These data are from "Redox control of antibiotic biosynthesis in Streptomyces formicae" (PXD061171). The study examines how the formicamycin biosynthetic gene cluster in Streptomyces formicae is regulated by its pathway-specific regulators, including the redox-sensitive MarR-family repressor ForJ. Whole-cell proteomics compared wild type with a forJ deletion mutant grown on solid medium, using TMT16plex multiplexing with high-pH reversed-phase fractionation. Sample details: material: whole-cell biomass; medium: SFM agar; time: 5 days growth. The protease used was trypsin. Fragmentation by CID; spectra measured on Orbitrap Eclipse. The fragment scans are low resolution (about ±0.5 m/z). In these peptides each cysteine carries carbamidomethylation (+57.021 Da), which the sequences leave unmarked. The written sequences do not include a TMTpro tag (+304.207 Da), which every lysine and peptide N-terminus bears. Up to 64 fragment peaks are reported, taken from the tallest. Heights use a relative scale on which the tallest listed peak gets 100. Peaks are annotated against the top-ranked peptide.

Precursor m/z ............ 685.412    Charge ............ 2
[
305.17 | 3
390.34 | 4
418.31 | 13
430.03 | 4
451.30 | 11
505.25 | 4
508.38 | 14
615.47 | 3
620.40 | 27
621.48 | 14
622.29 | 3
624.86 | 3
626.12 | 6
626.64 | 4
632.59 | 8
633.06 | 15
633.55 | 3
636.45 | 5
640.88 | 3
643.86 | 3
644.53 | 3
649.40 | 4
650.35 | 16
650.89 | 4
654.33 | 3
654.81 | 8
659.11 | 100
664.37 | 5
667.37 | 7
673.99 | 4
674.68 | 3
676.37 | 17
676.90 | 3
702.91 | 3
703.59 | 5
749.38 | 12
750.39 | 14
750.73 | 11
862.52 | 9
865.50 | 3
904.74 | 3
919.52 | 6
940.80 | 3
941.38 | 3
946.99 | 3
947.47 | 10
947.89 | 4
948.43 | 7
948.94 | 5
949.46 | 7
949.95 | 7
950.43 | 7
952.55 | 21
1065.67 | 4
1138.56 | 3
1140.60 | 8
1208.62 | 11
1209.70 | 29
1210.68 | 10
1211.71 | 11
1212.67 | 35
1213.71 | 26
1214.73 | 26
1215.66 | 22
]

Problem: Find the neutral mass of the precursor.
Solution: Result 1368.809 Da; calc: (m/z − 1.00728) × 2.

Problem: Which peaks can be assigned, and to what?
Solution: 451.30 y1 +K; 508.38 y2 +G; 621.48 y3 +L; 750.39 y4 +E; 865.50 y5 +D; 952.55 y6 +S; 418.31 b1 +L; 505.25 b2 +S; 620.40 b3 +D; 749.38 b4 +E; 862.52 b5 +L; 919.52 b6 +G; 390.34 a1; 676.37 parent-18(2+); 622.29 y3 13C

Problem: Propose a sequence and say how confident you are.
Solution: LSDELGK 99%